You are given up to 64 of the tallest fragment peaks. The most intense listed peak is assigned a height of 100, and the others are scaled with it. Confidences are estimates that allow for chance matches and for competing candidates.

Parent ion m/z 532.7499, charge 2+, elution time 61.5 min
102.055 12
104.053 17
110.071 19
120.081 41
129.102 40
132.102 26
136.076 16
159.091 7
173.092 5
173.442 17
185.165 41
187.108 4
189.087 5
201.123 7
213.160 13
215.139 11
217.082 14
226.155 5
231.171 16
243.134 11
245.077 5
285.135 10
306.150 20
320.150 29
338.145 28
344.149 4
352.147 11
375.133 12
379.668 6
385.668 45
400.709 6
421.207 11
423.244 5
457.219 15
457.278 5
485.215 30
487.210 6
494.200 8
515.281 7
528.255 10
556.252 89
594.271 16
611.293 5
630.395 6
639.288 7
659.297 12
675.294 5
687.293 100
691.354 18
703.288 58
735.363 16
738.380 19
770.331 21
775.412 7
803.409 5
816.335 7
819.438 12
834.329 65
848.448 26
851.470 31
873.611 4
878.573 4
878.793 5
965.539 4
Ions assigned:
132.102: y1 +I
231.171: y2 +V
338.145: b3 +AEH
485.215: b4 +F
556.252: b5 +A
703.288: b6 +M(+15.99)
352.147: b6++
834.329: b7 +M
213.160: y2-H2O
639.288: b6-CH4SO
770.331: b7-CH4SO
173.092: a2
457.219: a4
528.255: a5
675.294: a6
102.055: immonium E
104.053: immonium M
110.071: immonium H
120.081: immonium F
Top hit: AEHFAM(+15.99)MVI
Match confidence: 55%
Close rivals: AEHFAMM(+15.99)VI (45%)
Protein match: Tetratricopeptide repeat protein 7A (TTC7A, Q9ULT0) | Protein positions: 468-476 | Protein's organism: Homo sapiens | Measured neutral mass: 1063.485 Da

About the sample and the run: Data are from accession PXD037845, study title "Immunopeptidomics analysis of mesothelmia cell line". This one is from Homo sapiens. Proteolytic digestion was not part of the sample preparation. For these measurements the instrument was Orbitrap Fusion.